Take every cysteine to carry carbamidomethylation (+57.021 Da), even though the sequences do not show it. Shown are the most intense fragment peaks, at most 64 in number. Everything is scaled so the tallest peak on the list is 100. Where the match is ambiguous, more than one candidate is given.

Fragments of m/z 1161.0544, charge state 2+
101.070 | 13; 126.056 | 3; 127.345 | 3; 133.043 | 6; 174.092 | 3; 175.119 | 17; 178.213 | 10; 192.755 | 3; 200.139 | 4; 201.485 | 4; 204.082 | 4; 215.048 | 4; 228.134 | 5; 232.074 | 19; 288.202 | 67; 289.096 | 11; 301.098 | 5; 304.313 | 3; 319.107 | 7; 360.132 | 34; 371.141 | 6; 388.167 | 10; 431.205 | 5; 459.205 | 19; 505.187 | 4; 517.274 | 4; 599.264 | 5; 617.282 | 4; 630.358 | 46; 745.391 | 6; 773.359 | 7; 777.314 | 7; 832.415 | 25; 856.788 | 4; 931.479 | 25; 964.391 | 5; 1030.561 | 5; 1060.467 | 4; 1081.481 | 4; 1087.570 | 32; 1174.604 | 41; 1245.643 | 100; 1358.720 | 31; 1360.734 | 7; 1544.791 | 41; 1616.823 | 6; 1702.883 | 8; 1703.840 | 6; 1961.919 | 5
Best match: ACQVCSAWIASGVVSDLNDLR, probability 0.50 / ACQVCSAWIASGVVSDLNDIR, probability 0.50
The I/L forms fit the peaks equally well.
Peak labels under the best match:
mz,ion
101.07,imm. Q
133.04,imm. C(cam)
175.12,y1
200.14,int QV-CO
204.08,a2
228.13,int QV
232.07,b2
288.20,y2
289.10,int CQ
301.10,int CSA-H2O
319.11,int CSA
360.13,b3
388.17,int CQV
431.21,a4
459.21,b4
505.19,int CSAW
517.27,y4
630.36,y5
745.39,y6
777.31,b7
832.42,y7
931.48,y8
1030.56,y9
1087.57,y10
1174.60,y11
1245.64,y12
1358.72,y13
1544.79,y14
1702.88,y16

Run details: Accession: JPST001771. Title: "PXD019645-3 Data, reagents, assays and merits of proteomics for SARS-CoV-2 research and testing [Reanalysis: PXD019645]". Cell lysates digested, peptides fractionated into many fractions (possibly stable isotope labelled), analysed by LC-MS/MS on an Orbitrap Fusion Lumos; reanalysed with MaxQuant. Conditions of this sample: material: cells. Protease used: trypsin. Spectrometer: Orbitrap Fusion Lumos.